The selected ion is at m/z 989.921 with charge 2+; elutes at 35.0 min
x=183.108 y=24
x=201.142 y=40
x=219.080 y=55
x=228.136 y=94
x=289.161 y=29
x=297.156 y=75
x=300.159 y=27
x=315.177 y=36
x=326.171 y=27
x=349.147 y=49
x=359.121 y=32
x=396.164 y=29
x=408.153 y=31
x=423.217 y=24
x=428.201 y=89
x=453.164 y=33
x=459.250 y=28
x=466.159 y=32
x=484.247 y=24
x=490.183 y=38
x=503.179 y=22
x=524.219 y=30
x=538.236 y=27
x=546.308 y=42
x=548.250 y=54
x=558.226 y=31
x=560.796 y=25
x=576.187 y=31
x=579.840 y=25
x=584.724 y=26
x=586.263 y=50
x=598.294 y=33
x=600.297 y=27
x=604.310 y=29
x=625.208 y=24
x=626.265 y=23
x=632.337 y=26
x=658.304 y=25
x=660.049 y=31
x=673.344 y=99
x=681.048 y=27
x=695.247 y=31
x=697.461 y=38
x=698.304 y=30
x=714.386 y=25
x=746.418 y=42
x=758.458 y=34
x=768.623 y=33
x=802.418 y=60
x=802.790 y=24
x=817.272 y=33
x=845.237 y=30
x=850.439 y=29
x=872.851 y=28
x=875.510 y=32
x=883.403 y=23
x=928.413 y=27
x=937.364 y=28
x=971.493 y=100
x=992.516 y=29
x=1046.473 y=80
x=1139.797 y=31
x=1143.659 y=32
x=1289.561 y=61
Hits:
  NLSMEDNEEDGAQTGVNR | probable, 90%
Modified residues: none; Calculated monoisotopic mass: 1977.8334 Da; Protein match: Tryptophan 2,3-dioxygenase (Tdo2, P21643); Species: Rattus norvegicus; Stretches of unproven order: N1-L2, S3-D6, N7-E8, E9-D10, G11-Q13, T14-V16, N17-R18
Peak labels: y2 at 289.161 | y5 at 546.308 | y8 at 802.418 | y10 at 1046.473 | y12 at 1289.561 | b2 at 228.136 | b3-H2O at 297.156 | b4-H2O at 428.201 | b5-NH3 at 558.226 | int(EDN) at 359.121

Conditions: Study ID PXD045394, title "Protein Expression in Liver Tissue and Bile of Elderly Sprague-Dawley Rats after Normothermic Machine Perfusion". This sample is of Rattus norvegicus origin. Conditions of this sample: strain: Sprague-Dawley; material: liver tissue. Protein cleavage by trypsin. The spectra were recorded on impact II.